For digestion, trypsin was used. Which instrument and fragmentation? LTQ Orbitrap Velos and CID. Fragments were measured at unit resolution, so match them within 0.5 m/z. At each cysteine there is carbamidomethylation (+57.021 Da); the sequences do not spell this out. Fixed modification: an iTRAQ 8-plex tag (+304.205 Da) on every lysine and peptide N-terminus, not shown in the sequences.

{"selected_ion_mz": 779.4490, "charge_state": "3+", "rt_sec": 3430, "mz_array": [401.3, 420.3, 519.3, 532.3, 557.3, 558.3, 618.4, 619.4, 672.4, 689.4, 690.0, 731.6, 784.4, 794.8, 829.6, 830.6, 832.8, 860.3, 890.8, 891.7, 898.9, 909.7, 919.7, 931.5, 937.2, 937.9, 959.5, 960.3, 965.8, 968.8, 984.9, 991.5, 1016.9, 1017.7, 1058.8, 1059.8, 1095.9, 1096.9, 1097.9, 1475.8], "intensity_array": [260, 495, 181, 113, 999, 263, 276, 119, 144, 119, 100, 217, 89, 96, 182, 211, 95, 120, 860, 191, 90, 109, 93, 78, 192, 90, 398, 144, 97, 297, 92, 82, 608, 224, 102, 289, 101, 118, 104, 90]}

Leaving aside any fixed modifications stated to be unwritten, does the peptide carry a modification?
No, nothing to report.

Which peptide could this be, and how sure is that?
DVVIVESSKVDGVPER, high

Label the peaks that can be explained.
401.3	y3
557.3	y5
672.4	y6
689.4	y10++
860.3	y13++
909.7	y14++
420.3	b1
519.3	b2
618.4	b3
731.6	b4
830.6	b5
890.8	b11++
968.8	b13++
1016.9	b14++
931.5	a6
959.5	y15++ or b6
558.3	y5 13C
619.4	b3 13C

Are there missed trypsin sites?
1, C-terminal to K9.

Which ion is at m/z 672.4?
The ion at m/z 672.4 is y6, corresponding to the last 6 residues (DGVPER), charge 1+.